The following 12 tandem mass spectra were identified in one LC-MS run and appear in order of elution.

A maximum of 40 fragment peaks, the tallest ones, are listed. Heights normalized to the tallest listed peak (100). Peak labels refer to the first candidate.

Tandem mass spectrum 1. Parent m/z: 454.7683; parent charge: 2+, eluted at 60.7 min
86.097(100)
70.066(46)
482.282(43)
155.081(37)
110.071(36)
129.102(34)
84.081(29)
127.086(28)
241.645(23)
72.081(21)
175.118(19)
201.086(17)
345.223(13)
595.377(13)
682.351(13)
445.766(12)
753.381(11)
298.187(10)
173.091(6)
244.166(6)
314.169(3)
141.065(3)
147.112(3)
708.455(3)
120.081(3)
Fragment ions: 175.118 (y1), 345.223 (y3), 482.282 (y4), 241.645 (y4²⁺), 298.187 (y5²⁺), 708.455 (y6), 201.086 (b2), 314.169 (b3), 173.091 (a2), 445.766 (p-H2O²⁺), 72.081 (imm(V)), 86.097 (imm(L/I)), 110.071 (imm(H))
Assignment: EALIHAVR, 0.99
Calculated monoisotopic mass: 907.5240 Da
Error: -2.1 ppm
Matched intensity: 57%
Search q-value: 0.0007
Organism: Pseudomonas putida
Residues the ladder does not order: E1-A2, A6-V7

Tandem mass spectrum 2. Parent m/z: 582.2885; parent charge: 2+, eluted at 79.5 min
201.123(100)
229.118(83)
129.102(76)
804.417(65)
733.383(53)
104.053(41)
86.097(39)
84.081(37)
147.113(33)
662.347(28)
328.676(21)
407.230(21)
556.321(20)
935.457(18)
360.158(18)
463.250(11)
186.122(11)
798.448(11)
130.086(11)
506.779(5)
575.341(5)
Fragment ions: 147.113 (y1), 463.250 (y5), 662.347 (y7), 733.383 (y8), 804.417 (y9), 935.457 (y10), 229.118 (b2), 360.158 (b3), 129.102 (y1-H2O), 130.086 (y1-NH3), 186.122 (y2-H2O), 201.123 (a2), 84.081 (imm(K-NH3)), 86.097 (imm(L/I)), 104.053 (imm(M))
Assignment: DLMAAAQTGTGK, 0.99
Calculated monoisotopic mass: 1162.5652 Da
Error: -2.4 ppm
Matched intensity: 88%
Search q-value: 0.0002
Organism: Pseudomonas putida
Residues the ladder does not order: D1-L2, A6-Q7, T8-G11

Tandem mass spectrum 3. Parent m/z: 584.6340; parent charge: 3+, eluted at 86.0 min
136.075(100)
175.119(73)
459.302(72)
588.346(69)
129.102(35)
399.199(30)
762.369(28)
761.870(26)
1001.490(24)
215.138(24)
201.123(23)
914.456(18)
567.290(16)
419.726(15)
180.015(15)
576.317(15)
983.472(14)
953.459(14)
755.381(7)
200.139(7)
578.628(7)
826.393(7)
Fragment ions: 175.119 (y1), 459.302 (y4), 588.346 (y5), 419.726 (y7²⁺), 953.459 (y8), 755.381 (y13²⁺), 914.456 (b8), 1001.490 (b9), 567.290 (b5-H2O), 983.472 (b9-H2O), 215.138 (a2), 578.628 (p-H2O³⁺), 136.075 (imm(Y))
Assignment: EIARDTLDSYEGVKR, 0.99
Calculated monoisotopic mass: 1750.8850 Da
Error: -2.7 ppm
Matched intensity: 71%
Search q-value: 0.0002
Organism: Pseudomonas putida
Residues the ladder does not order: E1-I2, A3-L7, G12-K14

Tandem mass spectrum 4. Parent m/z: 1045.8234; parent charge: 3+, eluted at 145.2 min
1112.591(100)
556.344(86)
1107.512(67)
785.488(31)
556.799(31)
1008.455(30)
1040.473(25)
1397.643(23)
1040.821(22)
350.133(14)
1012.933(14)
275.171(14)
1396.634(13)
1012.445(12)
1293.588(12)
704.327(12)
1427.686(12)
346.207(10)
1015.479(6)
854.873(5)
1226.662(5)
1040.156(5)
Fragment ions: 275.171 (y3), 346.207 (y4), 556.344 (y6), 785.488 (y8), 1112.591 (y11), 556.799 (y11²⁺), 1427.686 (y14), 350.133 (b3), 1008.455 (b9), 1107.512 (b10), 1293.588 (b11), 704.327 (b12²⁺), 854.873 (b14²⁺), 1012.445 (b17²⁺), 1040.156 (p-NH3³⁺)
Assignment: AYDVHDGHLVWNWDSNNPDDTKPLAAGK, 0.90
Calculated monoisotopic mass: 3134.4482 Da
Error: +0.0 ppm
Matched intensity: 80%
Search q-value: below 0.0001
Organism: Pseudomonas putida
Residues the ladder does not order: A1-D3, V4-L9, W13-D14, S15-N17, P18-D20, T21-K22, P23-L24, A26-K28

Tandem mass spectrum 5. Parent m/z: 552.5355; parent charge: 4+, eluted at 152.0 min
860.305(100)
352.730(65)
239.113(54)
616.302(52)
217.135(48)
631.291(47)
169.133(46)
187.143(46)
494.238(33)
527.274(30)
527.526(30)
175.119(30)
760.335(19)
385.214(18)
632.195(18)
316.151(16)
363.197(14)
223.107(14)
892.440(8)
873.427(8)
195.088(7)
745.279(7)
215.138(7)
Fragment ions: 175.119 (y1), 363.197 (y3), 494.238 (y4), 631.291 (y5), 316.151 (y5²⁺), 760.335 (y6), 873.427 (y7), 527.274 (y18⁴⁺), 239.113 (b2), 527.526 (y18⁴⁺ iso1)
Assignment: THEGKLQVELAQLEHMSTR, 0.90
Calculated monoisotopic mass: 2206.1165 Da
Error: -1.6 ppm
Matched intensity: 39%
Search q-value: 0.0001
Organism: Pseudomonas putida
Residues the ladder does not order: E3-Q12, S17-T18

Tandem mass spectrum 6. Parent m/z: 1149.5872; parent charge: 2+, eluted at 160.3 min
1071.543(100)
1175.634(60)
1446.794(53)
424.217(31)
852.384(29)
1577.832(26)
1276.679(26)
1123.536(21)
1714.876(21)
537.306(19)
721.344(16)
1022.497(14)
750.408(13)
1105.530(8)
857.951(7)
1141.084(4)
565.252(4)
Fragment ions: 424.217 (y4), 537.306 (y5), 750.408 (y7), 1175.634 (y11), 1276.679 (y12), 1446.794 (y14), 1577.832 (y15), 1714.876 (y16), 857.951 (y16²⁺), 1071.543 (y20²⁺), 721.344 (b7), 852.384 (b8), 1022.497 (b10), 1123.536 (b11), 1105.530 (b11-H2O), 1141.084 (p-NH3²⁺), 565.252 (internal PVC(cam)AH)
Assignment: GVPVC(cam)AHMGLTPQTVNVLGGYK, 0.90
Calculated monoisotopic mass: 2297.1660 Da
Error: -2.7 ppm
Matched intensity: 100%
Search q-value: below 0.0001
Organism: Pseudomonas putida
Residues the ladder does not order: G1-V2, P3-A6, G9-L10, P12-V15, N16-V17, G19-K22

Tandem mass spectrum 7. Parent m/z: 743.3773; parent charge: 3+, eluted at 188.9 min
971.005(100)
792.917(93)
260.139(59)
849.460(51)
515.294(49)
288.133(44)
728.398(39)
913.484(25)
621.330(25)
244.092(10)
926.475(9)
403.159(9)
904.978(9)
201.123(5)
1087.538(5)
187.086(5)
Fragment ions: 515.294 (y9²⁺), 621.330 (y11²⁺), 728.398 (y13²⁺), 792.917 (y14²⁺), 849.460 (y15²⁺), 913.484 (y16²⁺), 971.005 (y17²⁺), 288.133 (b2), 403.159 (b3), 904.978 (y16-NH3²⁺), 260.139 (a2), 244.092 (internal DQ)
Assignment: TWDQIETLPDGLRGLEQTR, 0.90
Calculated monoisotopic mass: 2227.1233 Da
Error: -5.9 ppm
Matched intensity: 96%
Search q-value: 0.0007
Organism: Pseudomonas putida
Residues the ladder does not order: T1-W2, T7-L8, P9-D10, G11-R19

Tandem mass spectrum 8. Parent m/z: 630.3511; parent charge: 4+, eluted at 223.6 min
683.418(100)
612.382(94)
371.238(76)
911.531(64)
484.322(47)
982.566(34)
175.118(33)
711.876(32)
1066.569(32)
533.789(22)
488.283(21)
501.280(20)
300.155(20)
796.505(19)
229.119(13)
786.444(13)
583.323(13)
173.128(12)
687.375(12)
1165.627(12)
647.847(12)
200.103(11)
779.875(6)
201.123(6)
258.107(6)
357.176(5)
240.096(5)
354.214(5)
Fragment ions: 175.118 (y1), 371.238 (y3), 484.322 (y4), 612.382 (y5), 683.418 (y6), 796.505 (y7), 911.531 (y8), 982.566 (y9), 1066.569 (b11), 533.789 (b11²⁺), 1165.627 (b12), 583.323 (b12²⁺), 647.847 (b13²⁺), 711.876 (b14²⁺), 354.214 (y3-NH3), 200.103 (internal AQ), 201.123 (internal VE-CO), 229.119 (internal VE), 240.096 (internal EQ-H2O), 258.107 (internal EQ), 300.155 (internal LAD), 357.176 (internal VEQ)
Assignment: FGGSVATHPLVVEQLADLAQIPVR at M+1, 0.90
Calculated monoisotopic mass: 2516.3751 Da
Matched intensity: 89%
Residues the ladder does not order: F1-V11, P22-V23

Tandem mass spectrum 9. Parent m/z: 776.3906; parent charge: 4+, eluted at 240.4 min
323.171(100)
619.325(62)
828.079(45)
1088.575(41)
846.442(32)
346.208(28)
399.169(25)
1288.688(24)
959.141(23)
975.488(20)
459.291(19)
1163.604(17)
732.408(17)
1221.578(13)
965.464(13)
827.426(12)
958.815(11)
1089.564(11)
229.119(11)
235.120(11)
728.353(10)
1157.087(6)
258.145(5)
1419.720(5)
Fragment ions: 346.208 (y3), 459.291 (y4), 619.325 (y5), 732.408 (y6), 846.442 (y7), 975.488 (y8), 1088.575 (y9), 1288.688 (y11), 1419.720 (y12), 827.426 (y14²⁺), 958.815 (y24³⁺), 229.119 (b2), 399.169 (b4-H2O), 258.145 (a3), 235.120 (internal PH)
Assignment: EVGMVFQHFNLFPHMTVLENLC(cam)LAQK, 0.90
Calculated monoisotopic mass: 3101.5289 Da
Error: +1.4 ppm
Matched intensity: 58%
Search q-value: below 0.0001
Organism: Pseudomonas putida
Residues the ladder does not order: E1-V2, G3-F12, P13-H14, T16-V17, A24-K26

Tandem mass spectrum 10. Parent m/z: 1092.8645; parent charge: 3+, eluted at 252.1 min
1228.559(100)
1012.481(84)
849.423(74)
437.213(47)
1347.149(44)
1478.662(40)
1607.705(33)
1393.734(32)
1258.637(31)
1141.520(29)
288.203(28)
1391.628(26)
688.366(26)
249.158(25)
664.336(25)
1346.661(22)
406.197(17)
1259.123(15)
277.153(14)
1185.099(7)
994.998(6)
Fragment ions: 437.213 (y3), 664.336 (y5), 849.423 (y7), 1012.481 (y8), 1141.520 (y9), 1228.559 (y10), 1391.628 (y11), 1478.662 (y12), 1607.705 (y13), 277.153 (b2), 406.197 (b3), 1393.734 (b12), 688.366 (b12-H2O²⁺), 249.158 (a2)
Assignment: YIEFIGKEIQTAYLESYSEYGQNIFDR, 0.90
Calculated monoisotopic mass: 3275.5663 Da
Error: +1.6 ppm
Matched intensity: 79%
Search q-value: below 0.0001
Organism: Pseudomonas putida
Residues the ladder does not order: Y1-I2, F4-A12, Y13-L14, G21-Q22, N23-I24, F25-R27

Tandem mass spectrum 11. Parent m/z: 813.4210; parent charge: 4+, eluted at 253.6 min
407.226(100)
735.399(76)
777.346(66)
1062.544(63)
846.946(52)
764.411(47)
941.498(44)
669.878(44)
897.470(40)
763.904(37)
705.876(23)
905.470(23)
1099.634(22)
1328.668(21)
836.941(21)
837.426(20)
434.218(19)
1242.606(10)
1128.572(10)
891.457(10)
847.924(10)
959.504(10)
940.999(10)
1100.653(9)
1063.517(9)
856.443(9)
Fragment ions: 407.226 (y3), 897.470 (y7), 1242.606 (y10), 891.457 (y16²⁺), 669.878 (b12²⁺), 735.399 (b13²⁺), 763.904 (b14²⁺), 905.470 (b17²⁺), 940.999 (b18²⁺), 1062.544 (b20²⁺), 846.946 (b16-H2O²⁺), 764.411 (b14²⁺ iso1)
Assignment: LRDRIEANLSGLMGPSVAQDMVETFLPYK, 0.90
Calculated monoisotopic mass: 3249.6526 Da
Error: +0.7 ppm
Matched intensity: 63%
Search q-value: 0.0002
Organism: Pseudomonas putida
Residues the ladder does not order: L1-L12, P15-V17, M21-V22, E23-L26, P27-K29

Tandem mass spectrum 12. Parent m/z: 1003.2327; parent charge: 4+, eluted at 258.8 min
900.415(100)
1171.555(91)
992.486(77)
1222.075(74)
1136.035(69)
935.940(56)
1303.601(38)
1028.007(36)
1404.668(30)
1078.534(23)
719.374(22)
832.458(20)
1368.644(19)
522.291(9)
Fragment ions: 522.291 (y4), 900.415 (y16²⁺), 935.940 (y17²⁺), 992.486 (y18²⁺), 1028.007 (y19²⁺), 1078.534 (y20²⁺), 1136.035 (y21²⁺), 1171.555 (y22²⁺), 1222.075 (y23²⁺), 1303.601 (y24²⁺), 719.374 (b7), 832.458 (b8)
Assignment: VSAAYNLIVDSAAEYTADTALAGLEAAYARDESDEFVK, 0.90
Calculated monoisotopic mass: 4008.9117 Da
Error: -2.5 ppm
Matched intensity: 93%
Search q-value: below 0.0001
Organism: Pseudomonas putida
Residues the ladder does not order: V1-L7, V9-E14, G23-D34, E35-K38

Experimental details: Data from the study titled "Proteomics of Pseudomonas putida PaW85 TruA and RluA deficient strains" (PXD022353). The sample is from Pseudomonas putida KT2440. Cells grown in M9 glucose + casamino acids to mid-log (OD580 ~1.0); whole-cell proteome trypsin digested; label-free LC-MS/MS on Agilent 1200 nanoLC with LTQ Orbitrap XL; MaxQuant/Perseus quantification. The sample: strain: PaW85 (KT2440 isogenic); material: whole cells; genotype: rluA deletion; medium: M9 glucose + casamino acids; time: mid-log phase. Digestion was done with trypsin. Tandem mass spectra were obtained on LTQ Orbitrap XL.